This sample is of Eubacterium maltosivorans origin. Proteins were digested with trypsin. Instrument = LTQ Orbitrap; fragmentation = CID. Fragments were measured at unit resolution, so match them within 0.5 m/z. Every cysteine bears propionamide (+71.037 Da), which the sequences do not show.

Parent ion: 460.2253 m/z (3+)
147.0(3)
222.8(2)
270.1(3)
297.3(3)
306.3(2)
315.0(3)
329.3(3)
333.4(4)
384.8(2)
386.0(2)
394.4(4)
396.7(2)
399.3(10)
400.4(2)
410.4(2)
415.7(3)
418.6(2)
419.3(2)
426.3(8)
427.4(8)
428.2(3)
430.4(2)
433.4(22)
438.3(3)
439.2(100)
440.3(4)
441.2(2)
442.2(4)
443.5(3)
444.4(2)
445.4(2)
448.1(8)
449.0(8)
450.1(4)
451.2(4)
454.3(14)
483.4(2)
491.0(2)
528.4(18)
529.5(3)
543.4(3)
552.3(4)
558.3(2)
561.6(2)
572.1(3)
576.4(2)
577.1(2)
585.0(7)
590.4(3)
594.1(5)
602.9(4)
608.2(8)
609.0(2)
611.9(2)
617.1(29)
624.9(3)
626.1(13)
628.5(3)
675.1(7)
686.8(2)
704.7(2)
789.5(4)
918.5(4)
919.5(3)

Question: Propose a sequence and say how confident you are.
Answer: RIEEM(ox)NEKGEK
ID confidence: 0.99

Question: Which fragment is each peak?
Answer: 617.1 [b10++]; 528.4 [b4+]; 454.3 [prec-H2O+++]; 399.3 [b3+]; 426.3 [y7++]; 552.3 [b9++]; 333.4 [y3+]; 789.5 [b6+]; 918.5 [b7+]; 590.4 [y5+]; 529.5 [b4+ isotope]; 919.5 [b7+ isotope]; 400.4 [b3+ isotope]; 611.9 [y10++]